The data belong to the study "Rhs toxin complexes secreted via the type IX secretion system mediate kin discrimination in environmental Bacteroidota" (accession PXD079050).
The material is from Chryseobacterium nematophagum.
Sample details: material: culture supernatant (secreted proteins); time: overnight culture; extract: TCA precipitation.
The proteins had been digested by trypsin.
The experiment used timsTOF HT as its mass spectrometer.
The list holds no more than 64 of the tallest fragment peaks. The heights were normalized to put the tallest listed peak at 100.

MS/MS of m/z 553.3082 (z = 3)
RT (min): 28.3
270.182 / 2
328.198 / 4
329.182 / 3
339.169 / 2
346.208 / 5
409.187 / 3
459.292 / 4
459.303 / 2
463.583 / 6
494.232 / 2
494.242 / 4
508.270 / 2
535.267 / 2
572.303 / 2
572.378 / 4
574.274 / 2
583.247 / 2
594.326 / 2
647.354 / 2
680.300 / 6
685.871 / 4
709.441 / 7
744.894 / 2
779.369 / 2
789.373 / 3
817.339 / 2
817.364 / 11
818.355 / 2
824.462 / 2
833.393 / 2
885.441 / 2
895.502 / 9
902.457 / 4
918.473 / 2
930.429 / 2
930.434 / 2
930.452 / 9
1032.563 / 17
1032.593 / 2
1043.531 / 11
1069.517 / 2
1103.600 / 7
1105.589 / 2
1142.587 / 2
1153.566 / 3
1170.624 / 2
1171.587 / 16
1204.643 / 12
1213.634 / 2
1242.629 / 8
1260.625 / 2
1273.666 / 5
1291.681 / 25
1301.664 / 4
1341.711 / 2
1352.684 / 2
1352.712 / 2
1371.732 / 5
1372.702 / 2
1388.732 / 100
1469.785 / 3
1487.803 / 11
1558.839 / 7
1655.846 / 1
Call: VAVPSTAHADHLIQAK
Certainty: 99%
PTMs: none
Formula: C73H120N22O22
Theoretical neutral mass: 1656.8948 Da
Measured neutral mass: 1656.903 Da
Residues the ladder does not order: Q14-K16
Identified fragments: 346.21 (y3+) | 459.29 (y4+) | 572.38 (y5+) | 709.44 (y6+) | 824.46 (y7+) | 895.50 (y8+) | 1032.56 (y9+) | 1103.60 (y10+) | 1204.64 (y11+) | 1291.68 (y12+) | 1388.73 (y13+) | 463.58 (y13+++) | 1487.80 (y14+) | 1558.84 (y15+) | 270.18 (b3+) | 328.20 (y3-H2O+) | 329.18 (y3-NH3+) | 508.27 (y9-NH3++) | 1273.67 (y12-H2O+) | 685.87 (y13-H2O++) | 1469.79 (y14-H2O+)